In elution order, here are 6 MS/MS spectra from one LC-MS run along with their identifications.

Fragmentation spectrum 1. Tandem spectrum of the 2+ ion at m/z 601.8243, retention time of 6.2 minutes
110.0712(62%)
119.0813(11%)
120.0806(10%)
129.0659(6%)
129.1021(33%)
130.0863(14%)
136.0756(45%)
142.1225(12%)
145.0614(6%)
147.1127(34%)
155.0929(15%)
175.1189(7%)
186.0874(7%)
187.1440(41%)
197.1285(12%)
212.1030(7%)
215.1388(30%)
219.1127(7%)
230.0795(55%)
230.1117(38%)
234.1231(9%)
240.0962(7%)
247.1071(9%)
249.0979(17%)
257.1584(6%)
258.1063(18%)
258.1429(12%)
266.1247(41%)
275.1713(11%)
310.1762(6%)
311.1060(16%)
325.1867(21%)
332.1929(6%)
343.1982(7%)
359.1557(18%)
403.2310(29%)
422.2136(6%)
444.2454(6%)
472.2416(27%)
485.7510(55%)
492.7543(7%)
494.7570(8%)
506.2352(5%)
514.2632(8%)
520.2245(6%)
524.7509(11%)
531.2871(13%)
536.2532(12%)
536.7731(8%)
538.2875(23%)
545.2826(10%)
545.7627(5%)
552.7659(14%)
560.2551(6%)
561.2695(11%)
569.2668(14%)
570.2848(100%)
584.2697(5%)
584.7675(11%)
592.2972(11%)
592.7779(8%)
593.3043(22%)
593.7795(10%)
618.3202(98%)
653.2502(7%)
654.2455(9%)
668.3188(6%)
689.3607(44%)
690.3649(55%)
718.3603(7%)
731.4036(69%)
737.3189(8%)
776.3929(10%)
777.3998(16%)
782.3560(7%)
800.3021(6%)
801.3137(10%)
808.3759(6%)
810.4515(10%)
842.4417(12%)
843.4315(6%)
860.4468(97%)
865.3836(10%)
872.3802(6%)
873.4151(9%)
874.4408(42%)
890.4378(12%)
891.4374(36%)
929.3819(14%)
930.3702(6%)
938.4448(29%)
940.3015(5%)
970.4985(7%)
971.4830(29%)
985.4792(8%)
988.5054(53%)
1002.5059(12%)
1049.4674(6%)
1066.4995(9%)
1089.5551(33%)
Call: ITQEISQGAQK (confidence 99%)
Modifications: none | Monoisotopic mass: 1201.6303 Da | Neutral mass: 1201.634 Da
Explained peaks:
618.3202,y6
860.4468,y8
731.4036,y7
485.7510,y9-H2O 2+
988.5054,y9
187.1440,a2
230.1117,internal-TQ
147.1127,y1
129.1021,y1-H2O
1089.5551,y10
215.1388,b2
971.4830,y9-NH3
403.2310,y4
472.2416,b4
593.3043,parent-NH3 2+
325.1867,b3-H2O
359.1557,internal-TQE
258.1063,internal-QE
130.0863,y1-NH3
531.2871,y5
842.4417,y8-H2O
197.1285,b2-H2O
258.1429,y2-NH3
275.1713,y2
545.2826,y10 2+
494.7570,y9 2+
514.2632,y5-NH3
343.1982,b3
186.0874,internal-QG
212.1030,internal-TQ-H2O
970.4985,y9-H2O
240.0962,internal-QE-H2O
422.2136,y8-NH3 2+
257.1584,y2-H2O
444.2454,a4
129.0659,internal-GA

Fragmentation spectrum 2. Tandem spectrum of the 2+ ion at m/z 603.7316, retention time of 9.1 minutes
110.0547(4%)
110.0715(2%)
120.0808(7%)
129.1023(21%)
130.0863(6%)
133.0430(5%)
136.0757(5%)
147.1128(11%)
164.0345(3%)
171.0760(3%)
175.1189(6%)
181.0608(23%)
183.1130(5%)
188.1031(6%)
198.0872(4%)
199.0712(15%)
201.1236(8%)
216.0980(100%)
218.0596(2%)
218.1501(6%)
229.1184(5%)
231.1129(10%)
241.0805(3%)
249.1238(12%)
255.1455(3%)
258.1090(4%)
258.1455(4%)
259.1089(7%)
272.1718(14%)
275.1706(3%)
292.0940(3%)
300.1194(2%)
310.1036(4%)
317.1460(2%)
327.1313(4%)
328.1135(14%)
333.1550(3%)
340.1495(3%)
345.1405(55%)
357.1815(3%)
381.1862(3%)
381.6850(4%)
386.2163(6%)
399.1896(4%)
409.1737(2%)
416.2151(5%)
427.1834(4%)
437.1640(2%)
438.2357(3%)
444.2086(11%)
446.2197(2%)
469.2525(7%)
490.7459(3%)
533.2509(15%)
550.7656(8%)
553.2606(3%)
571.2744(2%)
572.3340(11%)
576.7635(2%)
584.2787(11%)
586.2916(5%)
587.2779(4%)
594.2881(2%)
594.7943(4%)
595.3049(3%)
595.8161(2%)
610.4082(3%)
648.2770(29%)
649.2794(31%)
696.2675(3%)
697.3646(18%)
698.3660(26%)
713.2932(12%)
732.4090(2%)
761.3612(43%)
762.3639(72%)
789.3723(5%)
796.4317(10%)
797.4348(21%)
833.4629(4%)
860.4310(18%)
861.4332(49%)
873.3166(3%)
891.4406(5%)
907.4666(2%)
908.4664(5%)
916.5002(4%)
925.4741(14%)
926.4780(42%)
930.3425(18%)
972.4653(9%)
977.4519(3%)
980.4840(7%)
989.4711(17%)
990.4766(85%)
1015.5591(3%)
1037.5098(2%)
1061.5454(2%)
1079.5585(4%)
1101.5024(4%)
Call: EFGC(+57.02)C(+57.02)DYQK (confidence 90%)
Modifications: carbamidomethylation on C4 and carbamidomethylation on C5 | Monoisotopic mass: 1205.4481 Da | Neutral mass: 1205.449 Da
Explained peaks:
129.1023,y1-H2O
930.3425,y7
249.1238,a2
713.2932,y5
147.1128,y1
120.0808,Imm-F
259.1089,b2-H2O
130.0863,y1-NH3
133.0430,Imm-C(cam)
136.0757,Imm-Y
258.1455,y2-NH3
553.2606,y4
873.3166,y6
696.2675,y5-NH3
438.2357,y3
275.1706,y2
437.1640,y6 2+
Probably mixed in: SQEVLDM(+15.99)NPR [z=2] - y1 175.1189, b2 216.0980, y2 272.1718, b3 345.1405, y3 386.2163, b4 444.2086, y4 533.2509, y5 648.2770, y6 761.3612, y7 860.4310, y8 989.4711

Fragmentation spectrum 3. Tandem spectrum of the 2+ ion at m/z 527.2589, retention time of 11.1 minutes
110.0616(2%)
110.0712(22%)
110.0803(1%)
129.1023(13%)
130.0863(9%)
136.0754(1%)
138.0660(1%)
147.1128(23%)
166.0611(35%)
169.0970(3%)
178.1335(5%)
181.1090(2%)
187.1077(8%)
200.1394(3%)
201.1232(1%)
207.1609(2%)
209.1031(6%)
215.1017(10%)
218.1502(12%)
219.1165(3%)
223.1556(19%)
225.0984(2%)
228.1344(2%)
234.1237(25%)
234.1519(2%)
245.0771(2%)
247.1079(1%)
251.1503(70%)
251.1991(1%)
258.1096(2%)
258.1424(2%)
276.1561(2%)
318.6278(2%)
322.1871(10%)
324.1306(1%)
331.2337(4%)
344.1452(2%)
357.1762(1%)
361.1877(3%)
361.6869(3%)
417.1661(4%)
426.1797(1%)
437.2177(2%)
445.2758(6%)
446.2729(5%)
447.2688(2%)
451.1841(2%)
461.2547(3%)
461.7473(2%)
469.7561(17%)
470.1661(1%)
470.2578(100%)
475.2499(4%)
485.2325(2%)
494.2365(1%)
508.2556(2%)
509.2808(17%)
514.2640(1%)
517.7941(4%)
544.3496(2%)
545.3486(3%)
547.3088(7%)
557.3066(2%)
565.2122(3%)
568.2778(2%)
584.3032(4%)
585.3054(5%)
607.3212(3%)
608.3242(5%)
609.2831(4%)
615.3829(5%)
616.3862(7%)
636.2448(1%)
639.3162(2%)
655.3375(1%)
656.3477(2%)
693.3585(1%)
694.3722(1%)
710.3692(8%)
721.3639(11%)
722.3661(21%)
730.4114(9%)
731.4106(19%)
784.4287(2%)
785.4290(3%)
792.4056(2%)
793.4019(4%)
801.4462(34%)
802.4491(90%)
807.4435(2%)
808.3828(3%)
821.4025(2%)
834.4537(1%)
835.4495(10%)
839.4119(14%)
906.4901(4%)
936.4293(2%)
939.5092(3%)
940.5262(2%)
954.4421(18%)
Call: VDEYTGIEK (confidence 90%)
Modifications: none | Monoisotopic mass: 1052.5026 Da | Neutral mass: 1052.503 Da
Explained peaks:
147.1128,y1
954.4421,y8
839.4119,y7
129.1023,y1-H2O
215.1017,b2
130.0863,y1-NH3
187.1077,a2
710.3692,y6
547.3088,y5
276.1561,y2
821.4025,y7-H2O
344.1452,b3
258.1424,y2-H2O
936.4293,y8-H2O
136.0754,Imm-Y
Probably mixed in: LHADAVNLAK [z=2] - y2 218.1502, b2 251.1503, b3 322.1871, y3 331.2337, b4 437.2177, y4 445.2758, y5 544.3496, b6 607.3212, y6 615.3829, b7 721.3639, y7 730.4114, y8 801.4462

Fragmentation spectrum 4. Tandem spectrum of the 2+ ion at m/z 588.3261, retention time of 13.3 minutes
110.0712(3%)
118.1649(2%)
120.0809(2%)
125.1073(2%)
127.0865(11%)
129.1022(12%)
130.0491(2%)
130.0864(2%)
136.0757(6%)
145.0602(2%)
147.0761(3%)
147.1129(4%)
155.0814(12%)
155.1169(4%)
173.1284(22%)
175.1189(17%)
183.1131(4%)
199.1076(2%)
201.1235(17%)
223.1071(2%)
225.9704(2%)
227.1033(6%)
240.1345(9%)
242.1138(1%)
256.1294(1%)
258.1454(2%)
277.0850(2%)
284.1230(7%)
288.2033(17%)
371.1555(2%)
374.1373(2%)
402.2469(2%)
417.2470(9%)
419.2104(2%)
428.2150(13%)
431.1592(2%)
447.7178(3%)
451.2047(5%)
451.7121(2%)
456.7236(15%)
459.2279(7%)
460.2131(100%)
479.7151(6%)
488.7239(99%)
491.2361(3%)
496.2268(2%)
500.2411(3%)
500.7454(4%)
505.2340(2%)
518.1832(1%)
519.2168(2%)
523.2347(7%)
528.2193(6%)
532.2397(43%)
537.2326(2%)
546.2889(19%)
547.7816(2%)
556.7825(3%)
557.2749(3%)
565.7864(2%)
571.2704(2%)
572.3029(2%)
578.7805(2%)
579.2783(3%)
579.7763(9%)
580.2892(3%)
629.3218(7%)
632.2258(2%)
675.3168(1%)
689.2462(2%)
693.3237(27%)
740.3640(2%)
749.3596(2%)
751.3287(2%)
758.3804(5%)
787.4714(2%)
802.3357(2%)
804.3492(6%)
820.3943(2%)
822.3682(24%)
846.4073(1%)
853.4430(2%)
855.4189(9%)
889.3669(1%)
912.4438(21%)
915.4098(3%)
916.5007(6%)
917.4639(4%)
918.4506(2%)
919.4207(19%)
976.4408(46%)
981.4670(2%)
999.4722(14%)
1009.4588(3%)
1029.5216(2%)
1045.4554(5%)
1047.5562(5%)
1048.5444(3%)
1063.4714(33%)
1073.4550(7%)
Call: KMETALNQLK (confidence 90%)
Modifications: none | Monoisotopic mass: 1174.6380 Da | Neutral mass: 1174.638 Da
Explained peaks:
129.1022,y1-H2O
916.5007,y8
1047.5562,y9
147.1129,y1
787.4714,y7
130.0864,y1-NH3
1029.5216,b9
Probably mixed in: LSGPEM(+15.99)EELR [z=2] - y1 175.1189, b2 201.1235, b3 258.1454, y2 288.2033, y3 417.2470, y4 546.2889, y5 693.3237, y6 822.3682, b8 889.3669, y7 919.4207, y8 976.4408, y9 1063.4714

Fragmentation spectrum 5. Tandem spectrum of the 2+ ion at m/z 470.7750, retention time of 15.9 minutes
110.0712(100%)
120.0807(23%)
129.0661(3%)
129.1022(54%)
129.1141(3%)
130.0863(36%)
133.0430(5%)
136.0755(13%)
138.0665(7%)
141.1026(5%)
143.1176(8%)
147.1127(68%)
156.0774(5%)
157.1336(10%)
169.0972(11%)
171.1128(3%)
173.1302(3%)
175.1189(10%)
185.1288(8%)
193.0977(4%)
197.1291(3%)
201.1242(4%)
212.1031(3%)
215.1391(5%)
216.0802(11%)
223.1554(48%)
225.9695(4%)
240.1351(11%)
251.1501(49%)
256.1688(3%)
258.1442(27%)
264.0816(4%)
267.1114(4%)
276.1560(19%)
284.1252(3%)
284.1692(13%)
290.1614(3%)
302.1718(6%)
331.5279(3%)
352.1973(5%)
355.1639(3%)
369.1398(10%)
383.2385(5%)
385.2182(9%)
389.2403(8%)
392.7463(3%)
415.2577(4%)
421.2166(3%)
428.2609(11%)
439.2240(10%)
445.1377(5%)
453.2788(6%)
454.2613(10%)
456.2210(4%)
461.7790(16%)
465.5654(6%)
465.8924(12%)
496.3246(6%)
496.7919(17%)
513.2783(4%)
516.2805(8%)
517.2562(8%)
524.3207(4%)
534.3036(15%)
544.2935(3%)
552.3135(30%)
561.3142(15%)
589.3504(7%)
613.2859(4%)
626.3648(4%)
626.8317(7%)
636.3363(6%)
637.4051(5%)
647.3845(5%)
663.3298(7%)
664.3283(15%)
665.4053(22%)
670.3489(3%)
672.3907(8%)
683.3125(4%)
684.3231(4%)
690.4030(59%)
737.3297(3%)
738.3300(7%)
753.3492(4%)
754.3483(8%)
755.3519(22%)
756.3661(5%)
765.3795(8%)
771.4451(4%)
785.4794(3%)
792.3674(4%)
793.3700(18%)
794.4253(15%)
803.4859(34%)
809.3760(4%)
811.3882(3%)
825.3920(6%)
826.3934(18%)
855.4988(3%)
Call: HLTSLLEK (confidence 99%)
Modifications: none | Monoisotopic mass: 939.5389 Da | Neutral mass: 939.535 Da
Explained peaks:
110.0712,Imm-H
147.1127,y1
690.4030,y6
129.1022,y1-H2O
251.1501,b2
223.1554,a2
130.0863,y1-NH3
803.4859,y7
552.3135,b5
258.1442,y2-H2O
665.4053,b6
276.1560,y2
534.3036,b5-H2O
439.2240,b4
672.3907,y6-H2O
389.2403,y3
589.3504,y5
302.1718,internal-LTS
637.4051,a6
352.1973,b3
647.3845,b6-H2O
215.1391,internal-LT
524.3207,a5
415.2577,internal-LTSL
201.1242,internal-SL
421.2166,b4-H2O
173.1302,internal-SL-CO
785.4794,y7-H2O
197.1291,internal-LT-H2O

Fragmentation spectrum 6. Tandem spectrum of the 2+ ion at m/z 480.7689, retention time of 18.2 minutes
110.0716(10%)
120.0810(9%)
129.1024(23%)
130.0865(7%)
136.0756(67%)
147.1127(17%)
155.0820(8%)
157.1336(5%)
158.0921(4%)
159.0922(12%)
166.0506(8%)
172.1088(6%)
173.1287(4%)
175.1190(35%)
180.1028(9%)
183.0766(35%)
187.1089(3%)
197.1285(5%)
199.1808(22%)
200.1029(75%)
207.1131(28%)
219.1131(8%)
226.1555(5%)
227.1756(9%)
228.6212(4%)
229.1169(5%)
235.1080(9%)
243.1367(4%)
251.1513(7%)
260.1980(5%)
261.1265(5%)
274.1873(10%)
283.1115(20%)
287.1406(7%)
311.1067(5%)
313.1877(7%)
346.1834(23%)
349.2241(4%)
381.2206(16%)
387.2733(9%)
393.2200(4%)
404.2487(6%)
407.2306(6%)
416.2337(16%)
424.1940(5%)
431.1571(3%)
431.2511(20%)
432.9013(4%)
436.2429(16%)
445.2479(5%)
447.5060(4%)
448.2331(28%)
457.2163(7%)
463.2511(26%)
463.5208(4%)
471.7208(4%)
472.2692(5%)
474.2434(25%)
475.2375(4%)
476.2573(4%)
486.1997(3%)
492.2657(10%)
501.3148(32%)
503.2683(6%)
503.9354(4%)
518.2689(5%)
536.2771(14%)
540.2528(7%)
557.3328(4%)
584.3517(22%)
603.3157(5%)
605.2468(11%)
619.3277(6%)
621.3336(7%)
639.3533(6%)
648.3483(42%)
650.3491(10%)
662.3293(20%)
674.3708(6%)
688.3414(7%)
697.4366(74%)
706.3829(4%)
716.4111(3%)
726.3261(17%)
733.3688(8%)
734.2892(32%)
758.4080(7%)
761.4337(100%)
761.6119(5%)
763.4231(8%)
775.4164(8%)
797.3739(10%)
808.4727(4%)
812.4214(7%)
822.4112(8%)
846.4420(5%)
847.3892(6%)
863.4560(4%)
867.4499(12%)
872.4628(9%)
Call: AQLM(+15.99)NLVR (confidence 99%)
Modifications: oxidation on M4 | Monoisotopic mass: 959.5222 Da | Neutral mass: 959.523 Da
Explained peaks:
761.4337,y6
200.1029,b2
697.4366,y6-CH4SO
648.3483,y5
175.1190,y1
183.0766,b2-NH3
501.3148,y4
584.3517,y5-CH4SO
381.2206,y6 2+
274.1873,y2
872.4628,y7-NH3
387.2733,y3
313.1877,b3
172.1088,a2
445.2479,y7 2+
158.0921,y1-NH3
349.2241,y6-CH4SO 2+

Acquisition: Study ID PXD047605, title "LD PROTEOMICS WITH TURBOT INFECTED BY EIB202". Derived from Scophthalmus maximus. Turbot were injected intraperitoneally with PBS, live Edwardsiella piscicida EIB202, or inactivated EIB202 to test how immune stimulation changes the liver lipid droplet proteome. Liver lipid droplets were isolated 48 hours after injection and analysed by label-free quantitative proteomics. Recorded for this sample: material: liver lipid droplets; time: 48 hours post-injection; treatment: PBS injection (control). Enzyme used for proteolysis: trypsin. Spectra from Q Exactive HF, fragmentation method HCD.